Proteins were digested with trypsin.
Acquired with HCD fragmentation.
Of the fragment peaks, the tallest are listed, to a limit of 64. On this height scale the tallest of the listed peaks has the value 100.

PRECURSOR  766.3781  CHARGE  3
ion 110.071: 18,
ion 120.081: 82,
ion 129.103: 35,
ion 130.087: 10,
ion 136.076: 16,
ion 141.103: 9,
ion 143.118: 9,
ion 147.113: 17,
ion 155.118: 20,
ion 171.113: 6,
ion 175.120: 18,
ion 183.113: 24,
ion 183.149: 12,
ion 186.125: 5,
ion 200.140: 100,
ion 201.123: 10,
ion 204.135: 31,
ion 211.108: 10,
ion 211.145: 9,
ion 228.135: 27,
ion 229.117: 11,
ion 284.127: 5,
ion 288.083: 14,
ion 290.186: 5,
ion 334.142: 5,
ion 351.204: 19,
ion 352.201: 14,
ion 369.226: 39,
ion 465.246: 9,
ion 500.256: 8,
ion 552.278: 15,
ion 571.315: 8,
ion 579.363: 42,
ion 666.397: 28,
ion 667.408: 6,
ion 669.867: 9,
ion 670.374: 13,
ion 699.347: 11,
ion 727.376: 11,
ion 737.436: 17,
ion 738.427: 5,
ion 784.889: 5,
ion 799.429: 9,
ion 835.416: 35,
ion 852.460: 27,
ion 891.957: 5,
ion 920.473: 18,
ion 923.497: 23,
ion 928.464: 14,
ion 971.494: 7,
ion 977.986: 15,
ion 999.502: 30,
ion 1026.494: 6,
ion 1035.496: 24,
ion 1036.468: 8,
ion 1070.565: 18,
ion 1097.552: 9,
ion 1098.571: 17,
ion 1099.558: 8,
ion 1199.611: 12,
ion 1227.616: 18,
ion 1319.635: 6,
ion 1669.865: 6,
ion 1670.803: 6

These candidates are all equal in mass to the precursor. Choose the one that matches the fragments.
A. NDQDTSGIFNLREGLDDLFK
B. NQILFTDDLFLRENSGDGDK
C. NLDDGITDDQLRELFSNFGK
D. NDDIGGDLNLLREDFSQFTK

The answer is C, NLDDGITDDQLRELFSNFGK. For the b and y ions, the match counts are 2 for A, 1 for B, 15 for C and 3 for D.

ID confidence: high
Peak identities:
- 147.113: y1
- 204.135: y2
- 351.204: y3
- 465.246: y4
- 552.278: y5
- 699.347: y6
- 669.867: y11^2
- 727.376: y12^2
- 784.889: y13^2
- 835.416: y14^2
- 891.957: y15^2
- 920.473: y16^2
- 977.986: y17^2
- 1035.496: y18^2
- 228.135: b2
- 129.103: y1-H2O
- 130.087: y1-NH3
- 186.125: y2-H2O
- 1026.494: y18-H2O^2
- 211.108: b2-NH3
- 200.140: a2
- 143.118: internal-GI-CO
- 171.113: internal-GI
- 201.123: internal-LD-CO
- 229.117: internal-LD
- 288.083: internal-DDG
- 120.081: Imm-F
- 670.374: y11^2 M+1
Looks chimeric with: KIDDVVEEAVEFADASPLPPR/3 at m/z 766.39, with y1 175.120, y3 369.226, b5 571.315, y5 579.363, y6 666.397, y7 737.436, y8 852.460, y9 923.497, b8 928.464, b9 999.502, y10 1070.565, b10 1098.571, y11 1199.611, b11 1227.616